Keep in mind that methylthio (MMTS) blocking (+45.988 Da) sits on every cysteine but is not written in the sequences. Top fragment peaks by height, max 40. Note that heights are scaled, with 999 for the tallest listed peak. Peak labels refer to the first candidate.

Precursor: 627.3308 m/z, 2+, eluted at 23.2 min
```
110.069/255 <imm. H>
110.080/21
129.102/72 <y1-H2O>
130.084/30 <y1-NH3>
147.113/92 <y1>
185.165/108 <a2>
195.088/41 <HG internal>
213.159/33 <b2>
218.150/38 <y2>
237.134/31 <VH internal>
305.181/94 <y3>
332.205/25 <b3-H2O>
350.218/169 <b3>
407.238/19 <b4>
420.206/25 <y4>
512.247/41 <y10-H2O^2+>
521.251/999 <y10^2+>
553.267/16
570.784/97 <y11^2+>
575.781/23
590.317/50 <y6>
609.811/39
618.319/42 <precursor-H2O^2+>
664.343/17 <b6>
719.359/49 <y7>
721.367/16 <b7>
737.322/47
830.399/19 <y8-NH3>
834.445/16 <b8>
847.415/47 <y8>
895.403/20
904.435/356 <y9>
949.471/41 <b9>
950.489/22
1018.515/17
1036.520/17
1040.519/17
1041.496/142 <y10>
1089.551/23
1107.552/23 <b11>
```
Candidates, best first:
* LVHGQEGLDSAK - high
Modifications: none; Explained intensity: 92%; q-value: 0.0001; Protein match: Tyrosine--tRNA ligase, mitochondrial (Yars2, Q5I0L3); Residues: 350-361; Protein's organism: Rattus norvegicus; Measured neutral mass: 1252.647 Da; Stretches of unproven order: none

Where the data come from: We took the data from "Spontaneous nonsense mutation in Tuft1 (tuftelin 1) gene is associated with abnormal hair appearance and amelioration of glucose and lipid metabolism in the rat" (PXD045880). This one is from Rattus norvegicus. Recorded for this sample: strain: BXH6 recombinant inbred; material: liver; genotype: Tuft1 nonsense mutant. Proteins were cut into peptides with trypsin. Instrument = Orbitrap Exploris 480; fragmentation = HCD.